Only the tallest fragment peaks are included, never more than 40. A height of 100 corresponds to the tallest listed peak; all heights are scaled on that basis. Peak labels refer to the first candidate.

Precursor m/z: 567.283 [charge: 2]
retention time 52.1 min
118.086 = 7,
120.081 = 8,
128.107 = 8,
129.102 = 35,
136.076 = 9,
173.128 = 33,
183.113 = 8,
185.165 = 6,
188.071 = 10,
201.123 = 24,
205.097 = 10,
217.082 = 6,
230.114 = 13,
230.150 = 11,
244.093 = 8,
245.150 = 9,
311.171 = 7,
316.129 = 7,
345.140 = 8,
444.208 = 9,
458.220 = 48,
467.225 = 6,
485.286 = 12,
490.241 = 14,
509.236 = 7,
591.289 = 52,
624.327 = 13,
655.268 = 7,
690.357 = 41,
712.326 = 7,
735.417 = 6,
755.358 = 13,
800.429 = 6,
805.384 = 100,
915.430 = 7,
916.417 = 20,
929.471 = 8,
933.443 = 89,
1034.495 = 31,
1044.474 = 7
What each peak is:
m/z 173.128: a2
m/z 183.113: b2-H2O
m/z 201.123: b2
m/z 205.097: y1
m/z 230.114: internal-TQ
m/z 244.093: internal-QD
m/z 311.171: b3-H2O
m/z 316.129: y2-H2O
m/z 345.140: internal-TQD
m/z 444.208: b4
m/z 458.220: y7-H2O++
m/z 467.225: y7++
m/z 490.241: y3
m/z 509.236: y8-NH3++
m/z 591.289: y4
m/z 690.357: y5
m/z 800.429: b7
m/z 805.384: y6
m/z 915.430: y7-H2O
m/z 916.417: y7-NH3
m/z 929.471: b8
m/z 933.443: y7
m/z 1034.495: y8
Sequence: VTQDVTREW (confidence 0.99)
Modified residues: none | Calculated monoisotopic mass: 1132.5513 Da | Intensity explained: 76% | From protein: Angiopoietin-1 receptor (TEK, Q02763) | Protein positions: 74-82 | Protein's organism: Homo sapiens | Neutral mass: 1132.551 Da | Order not fixed by the main ion series: none

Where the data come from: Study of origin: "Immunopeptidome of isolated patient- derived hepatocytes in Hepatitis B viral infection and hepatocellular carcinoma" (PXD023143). This one is from Homo sapiens. No digest: the peptides were measured without adding a protease. Mass spectrometer Orbitrap Fusion Lumos, fragmentation HCD.